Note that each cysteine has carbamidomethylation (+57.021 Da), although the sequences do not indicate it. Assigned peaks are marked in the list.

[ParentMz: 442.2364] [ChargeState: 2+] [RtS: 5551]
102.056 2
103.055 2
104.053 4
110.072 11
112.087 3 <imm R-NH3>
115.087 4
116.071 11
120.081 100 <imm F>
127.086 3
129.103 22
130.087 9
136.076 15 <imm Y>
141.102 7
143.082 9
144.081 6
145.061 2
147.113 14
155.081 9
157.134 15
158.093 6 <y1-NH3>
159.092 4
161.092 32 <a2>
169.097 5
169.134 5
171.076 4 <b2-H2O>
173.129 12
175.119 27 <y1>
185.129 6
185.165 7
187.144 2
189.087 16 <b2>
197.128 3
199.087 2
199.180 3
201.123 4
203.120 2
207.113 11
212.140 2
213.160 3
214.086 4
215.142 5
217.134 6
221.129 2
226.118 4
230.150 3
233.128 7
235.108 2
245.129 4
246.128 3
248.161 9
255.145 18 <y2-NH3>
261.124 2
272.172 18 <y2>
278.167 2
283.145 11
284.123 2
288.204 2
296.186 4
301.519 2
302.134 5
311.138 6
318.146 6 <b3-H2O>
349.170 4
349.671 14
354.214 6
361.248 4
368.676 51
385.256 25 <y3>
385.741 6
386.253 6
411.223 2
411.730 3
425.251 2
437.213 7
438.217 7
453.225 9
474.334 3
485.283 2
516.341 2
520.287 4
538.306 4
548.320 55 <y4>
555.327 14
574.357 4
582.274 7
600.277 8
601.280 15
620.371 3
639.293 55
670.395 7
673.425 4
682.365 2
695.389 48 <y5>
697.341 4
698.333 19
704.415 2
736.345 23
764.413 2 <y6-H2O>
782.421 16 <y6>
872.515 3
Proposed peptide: TSFYLPR [50%]; alternatively TSFYIPR [50%]
The I/L forms fit the peaks equally well.

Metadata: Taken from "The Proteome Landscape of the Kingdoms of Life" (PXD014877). The sample: organism: Gallus gallus; fraction: high-pH fraction 7. Peptides were produced with trypsin as the protease. Fragmentation by HCD; spectra measured on Q Exactive.